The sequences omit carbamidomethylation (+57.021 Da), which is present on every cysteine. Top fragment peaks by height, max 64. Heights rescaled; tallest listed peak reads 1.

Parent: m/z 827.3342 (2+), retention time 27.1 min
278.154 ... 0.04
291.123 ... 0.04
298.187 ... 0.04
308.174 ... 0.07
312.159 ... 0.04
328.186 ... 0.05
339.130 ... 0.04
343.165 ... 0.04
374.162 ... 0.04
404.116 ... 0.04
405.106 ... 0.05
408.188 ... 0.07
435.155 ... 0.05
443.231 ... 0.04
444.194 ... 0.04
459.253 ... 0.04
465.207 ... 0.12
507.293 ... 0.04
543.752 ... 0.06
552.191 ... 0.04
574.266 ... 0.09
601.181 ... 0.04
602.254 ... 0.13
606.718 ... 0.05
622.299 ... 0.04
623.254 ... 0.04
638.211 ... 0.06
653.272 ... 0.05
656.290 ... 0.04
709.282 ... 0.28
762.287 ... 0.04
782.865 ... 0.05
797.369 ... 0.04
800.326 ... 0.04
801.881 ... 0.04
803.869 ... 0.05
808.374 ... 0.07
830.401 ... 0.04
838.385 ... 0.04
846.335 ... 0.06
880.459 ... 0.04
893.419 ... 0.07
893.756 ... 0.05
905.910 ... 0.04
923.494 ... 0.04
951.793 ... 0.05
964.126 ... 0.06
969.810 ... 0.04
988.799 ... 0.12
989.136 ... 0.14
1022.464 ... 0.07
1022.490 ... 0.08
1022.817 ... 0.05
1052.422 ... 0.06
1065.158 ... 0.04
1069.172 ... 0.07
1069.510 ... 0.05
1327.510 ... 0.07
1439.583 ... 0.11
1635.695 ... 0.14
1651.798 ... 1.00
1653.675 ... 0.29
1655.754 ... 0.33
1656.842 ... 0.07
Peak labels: [(408.188, "y3 +TCK"), (465.207, "y4 +G"), (709.282, "y6 +ED"), (1052.422, "y9 +EDV"), (606.718, "y10^2+ +C"), (1439.583, "y12 +IN"), (328.186, "b3 +VDI"), (602.254, "b5 +NC"), (846.335, "b7 +ED"), (574.266, "a5"), (1653.675, "precursor")]
Proposed sequence: VDINCEDVEDGTCK
Certainty: 99%
Formula: C64H104N18O29S2; Monoisotopic mass: 1652.6658 Da; Precursor mass error: -7.2 ppm; Bonds covered: 8 of 13; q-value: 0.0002; Observed mass: 1652.654 Da; Residues whose order the peaks leave open: V1-D2, E6-D7, E9-D10, T12-K14

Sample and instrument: The proteins had been digested by trypsin. Instrument for these spectra: timsTOF Pro.